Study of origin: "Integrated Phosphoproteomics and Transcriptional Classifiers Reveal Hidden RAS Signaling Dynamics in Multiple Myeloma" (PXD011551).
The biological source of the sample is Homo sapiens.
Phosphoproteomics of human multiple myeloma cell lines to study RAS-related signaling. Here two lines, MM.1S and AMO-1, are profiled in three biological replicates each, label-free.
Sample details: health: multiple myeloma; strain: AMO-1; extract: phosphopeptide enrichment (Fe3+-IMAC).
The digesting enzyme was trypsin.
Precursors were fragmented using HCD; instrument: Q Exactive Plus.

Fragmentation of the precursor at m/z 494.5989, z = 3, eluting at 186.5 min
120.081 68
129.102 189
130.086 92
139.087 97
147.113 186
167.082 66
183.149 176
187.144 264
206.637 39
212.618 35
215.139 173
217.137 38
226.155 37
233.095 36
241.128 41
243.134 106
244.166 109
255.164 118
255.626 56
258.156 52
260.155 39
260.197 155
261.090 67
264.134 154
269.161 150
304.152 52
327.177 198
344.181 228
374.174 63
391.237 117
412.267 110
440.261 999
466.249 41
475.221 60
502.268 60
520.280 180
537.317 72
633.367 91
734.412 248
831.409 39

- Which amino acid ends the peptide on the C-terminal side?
  That is lysine (K).

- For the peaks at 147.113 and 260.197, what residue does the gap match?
  The interval measures 113.084 and matches leucine or isoleucine (L/I), residue mass 113.084.

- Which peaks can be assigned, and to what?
  y1 (147.11), y2 (260.20), y3 (391.24), y4 (520.28), y5 (633.37), y6 (734.41), b2 (258.16), y1-H2O (129.10), y1-NH3 (130.09), y4-H2O (502.27), b2-NH3 (241.13), b3-H3PO4 (327.18), b4-H3PO4 (440.26), b5-H3PO4 (537.32), b5-H3PO4^2 (269.16), b7-H2O (831.41), IT-CO internal (187.14), IT internal (215.14), EM-CO internal (233.10), IE internal (243.13), EM internal (261.09), TIE internal (344.18), IEM internal (374.17), TIEM internal (475.22)

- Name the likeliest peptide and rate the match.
  TRS[Phospho]LPITIEMLK
Estimated probability: 98%

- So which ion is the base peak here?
  At m/z 440.261 the ion is b4-H3PO4, which denotes the first 4 residues (TRSL), charge 1+ after loss of phosphoric acid.

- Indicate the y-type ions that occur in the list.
  y1, y2, y3, y4, y5 and y6.

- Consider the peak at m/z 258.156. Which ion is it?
  m/z 258.156, ion b2, the first 2 residues (TR), charge 1+.

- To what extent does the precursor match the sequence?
  Expected m/z 494.5981; deviation +1.6 ppm.